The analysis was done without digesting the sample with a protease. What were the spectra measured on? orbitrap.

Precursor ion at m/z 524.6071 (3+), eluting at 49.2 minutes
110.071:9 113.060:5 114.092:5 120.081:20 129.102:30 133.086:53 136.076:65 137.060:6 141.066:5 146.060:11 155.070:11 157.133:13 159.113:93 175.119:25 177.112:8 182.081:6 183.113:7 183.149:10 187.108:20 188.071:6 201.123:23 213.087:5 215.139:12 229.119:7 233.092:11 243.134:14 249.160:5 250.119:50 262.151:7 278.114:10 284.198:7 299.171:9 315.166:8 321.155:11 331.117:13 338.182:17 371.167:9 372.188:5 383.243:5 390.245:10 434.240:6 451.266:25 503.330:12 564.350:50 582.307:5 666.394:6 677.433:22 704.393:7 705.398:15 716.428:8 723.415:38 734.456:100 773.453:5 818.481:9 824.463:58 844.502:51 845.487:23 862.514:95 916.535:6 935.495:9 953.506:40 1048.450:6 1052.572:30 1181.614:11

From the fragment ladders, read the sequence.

The uncharged mass of the precursor at m/z 524.6071 (3+) is 1570.799 Da.

Start at 19.018 (water plus a proton) and follow the y series from the C-terminus:
y1 175.119: +156.101 = R
y2 262.151: +87.032 = S
y3 390.245: +128.094 = K
y4 503.330: +113.085 = L/I
y5 666.394: +163.064 = Y
y6 723.415: +57.021 = G
y7 824.463: +101.048 = T
y8 953.506: +129.043 = E
y9 1052.572: +99.066 = V
y10 1181.614: +129.042 = E
Between the last y ion and the whole peptide (MH+): 390.19 = a gap (residues unknown)

Partial sequence: [390.19 Da]EVETGYLKSR. Leu and Ile weigh the same, so both are written L.

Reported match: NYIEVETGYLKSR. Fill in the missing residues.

390.19 Da is NYI, whose residues add up to 390.190.
Total: 1570.799 Da calculated, 1570.799 Da from the precursor.

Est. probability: 99%
Marked peaks: 136.076 is imm. Y; 175.119 is y1; 250.119 is a2; 262.151 is y2; 278.114 is b2; 390.245 is y3; 503.330 is y4; 582.307 is y10-H2O 2+; 666.394 is y5; 705.398 is y6-H2O; 723.415 is y6; 824.463 is y7; 935.495 is y8-H2O; 953.506 is y8; 1052.572 is y9; 1181.614 is y10
Likely interfering peptide: SVQGIIIYR [z=2] - 187.108 is b2; 315.166 is b3; 338.182 is y2; 372.188 is b4; 451.266 is y3; 564.350 is y4; 677.433 is y5; 734.456 is y6; 862.514 is y7